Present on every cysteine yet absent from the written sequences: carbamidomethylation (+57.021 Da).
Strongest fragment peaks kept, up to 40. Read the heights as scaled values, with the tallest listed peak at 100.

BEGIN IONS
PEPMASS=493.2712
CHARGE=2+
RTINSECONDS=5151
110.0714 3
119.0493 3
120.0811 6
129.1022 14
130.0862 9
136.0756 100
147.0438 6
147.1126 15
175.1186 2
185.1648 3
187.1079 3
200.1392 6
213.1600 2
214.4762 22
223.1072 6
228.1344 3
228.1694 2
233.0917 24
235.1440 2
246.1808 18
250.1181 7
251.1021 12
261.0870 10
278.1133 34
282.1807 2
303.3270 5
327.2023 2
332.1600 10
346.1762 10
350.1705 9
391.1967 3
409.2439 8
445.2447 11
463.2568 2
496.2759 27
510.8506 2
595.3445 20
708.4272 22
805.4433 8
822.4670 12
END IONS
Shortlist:
* YNIVSYVK: 99%
Calculated monoisotopic mass: 984.5280 Da
Precursor mass error: -0.2 ppm
Share of listed intensity explained: 84%
Backbone bonds with an ion: 7 of 7
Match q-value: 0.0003
Protein match: PpiC domain-containing protein (NAMH_0972, B9L9R5)
Precursor neutral mass: 984.528 Da
Order not shown by the fragments: none
Fragment assignments: 129.1022 y1-H2O; 130.0862 y1-NH3; 136.0756 immonium Y; 147.1126 y1; 185.1648 IV-CO internal; 187.1079 VS internal; 200.1392 NI-CO internal; 213.1600 IV internal; 223.1072 SY-CO internal; 228.1344 NI internal; 228.1694 y2-H2O; 233.0917 SY-H2O internal; 246.1808 y2; 250.1181 a2; 251.1021 SY internal; 261.0870 b2-NH3; 278.1133 b2; 327.2023 NIV internal; 332.1600 VSY-H2O internal; 350.1705 VSY internal; 391.1967 b3; 409.2439 y3; 463.2568 IVSY internal; 496.2759 y4; 595.3445 y5; 708.4272 y6; 805.4433 y7-NH3; 822.4670 y7

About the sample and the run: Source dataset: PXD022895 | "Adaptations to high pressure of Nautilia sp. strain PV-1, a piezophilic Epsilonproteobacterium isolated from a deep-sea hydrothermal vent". The material is from Nautilia sp. PV-1. Recorded for this sample: strain: PV-1; material: cells; genome: NZ_CP026530. Proteins were cut into peptides with trypsin. MS instrument: Q Exactive HF.